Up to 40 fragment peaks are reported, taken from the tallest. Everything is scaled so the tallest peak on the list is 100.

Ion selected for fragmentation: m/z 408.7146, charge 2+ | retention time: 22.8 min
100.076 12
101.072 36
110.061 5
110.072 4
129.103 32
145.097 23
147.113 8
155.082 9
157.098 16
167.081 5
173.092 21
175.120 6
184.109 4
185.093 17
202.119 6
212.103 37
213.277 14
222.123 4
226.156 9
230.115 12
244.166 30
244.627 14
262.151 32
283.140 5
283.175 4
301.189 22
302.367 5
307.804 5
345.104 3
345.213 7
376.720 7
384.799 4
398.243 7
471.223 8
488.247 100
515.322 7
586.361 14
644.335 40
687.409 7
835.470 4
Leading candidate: ATGVPESR
Reliability: 99%
Next best: none close
PTMs: none | Error: +1.1 ppm | Matched intensity: 59% | Bond coverage: 5 of 7 | Protein match: LETM1 domain-containing protein YLH47, mitochondrial (YLH47, Q06493) | Protein positions: 221-228 | Taxon: Saccharomyces cerevisiae | Residues the ladder does not order: A1-T2, P5-E6
Marked peaks:
129.103  internal GV-28
145.097  a(2)
155.082  b(2)-18
157.098  internal GV
173.092  b(2)
175.120  y(1)
202.119  a(3)
212.103  b(3)-18
230.115  b(3)
244.627  y(4)^2
262.151  y(2)
471.223  y(4)-17
488.247  y(4)
644.335  y(6)

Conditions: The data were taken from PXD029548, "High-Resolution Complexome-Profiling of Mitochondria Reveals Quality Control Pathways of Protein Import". The analysed material came from Saccharomyces cerevisiae. Sample conditions: material: isolated mitochondria; extract: digitonin-solubilised protein complexes, blue native gel slice; fraction: gel slice 113. Protease: trypsin. Instrument = Orbitrap Exploris 480.